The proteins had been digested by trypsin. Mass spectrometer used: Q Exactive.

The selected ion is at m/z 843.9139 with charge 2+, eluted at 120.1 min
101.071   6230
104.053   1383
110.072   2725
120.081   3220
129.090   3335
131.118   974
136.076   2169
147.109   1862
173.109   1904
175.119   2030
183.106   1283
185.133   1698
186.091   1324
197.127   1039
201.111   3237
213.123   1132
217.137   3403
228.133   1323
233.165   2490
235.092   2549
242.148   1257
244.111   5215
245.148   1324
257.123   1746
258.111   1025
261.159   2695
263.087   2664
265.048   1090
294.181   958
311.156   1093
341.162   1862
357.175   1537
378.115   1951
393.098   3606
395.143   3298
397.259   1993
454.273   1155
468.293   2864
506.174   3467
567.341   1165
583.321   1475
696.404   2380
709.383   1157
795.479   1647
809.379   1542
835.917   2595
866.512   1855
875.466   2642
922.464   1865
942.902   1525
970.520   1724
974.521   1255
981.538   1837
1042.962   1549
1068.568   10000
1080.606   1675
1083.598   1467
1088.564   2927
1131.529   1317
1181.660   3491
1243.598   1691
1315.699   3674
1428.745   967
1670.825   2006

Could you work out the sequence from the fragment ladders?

The uncharged mass of the precursor at m/z 843.9139 (2+) is 1685.813 Da.

y ladder, read from the C-terminal end, beginning with water plus a proton (19.018):
y 397.259: +378.241 = an unassigned stretch
y 468.293: +71.034 = A
y 583.321: +115.028 = D
y 696.404: +113.083 = L/I
y 795.479: +99.075 = V
y 866.512: +71.033 = A
y 981.538: +115.026 = D
y 1068.568: +87.030 = S
y 1181.660: +113.092 = L/I
From the final y ion to the whole peptide (MH+): 505.16 = an unassigned stretch

b ladder (N-terminus first), start = proton (1.007):
b2 263.087: +262.080 = possibly C(+45.99) + L/I, or D + F, or D + M(+15.99), or M + M (order not shown)
b3 378.115: +115.028 = D
b4 506.174: +128.059 = Q

These singly charged ions give only part of the sequence: [262.080 Da]DQLSDAVLDA[378.241 Da]. Read L as L or I.

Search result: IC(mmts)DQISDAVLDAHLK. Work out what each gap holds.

262.080: IC(mmts), 262.081 by calculation
378.241: HLK, 378.238 by calculation
Its calculated mass is 1685.812 Da, and the precursor gives 1685.813.

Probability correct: 99%
Fragment assignments: imm Q (101.071); imm H (110.072); a2 (235.092); b2 (263.087); int(DQI) (357.175); b3 (378.115); y3 (397.259); y4 (468.293); b4 (506.174); y5 (583.321); y6 (696.404); y7 (795.479); y8 (866.512); y9 (981.538); y10 (1068.568); y11 (1181.660)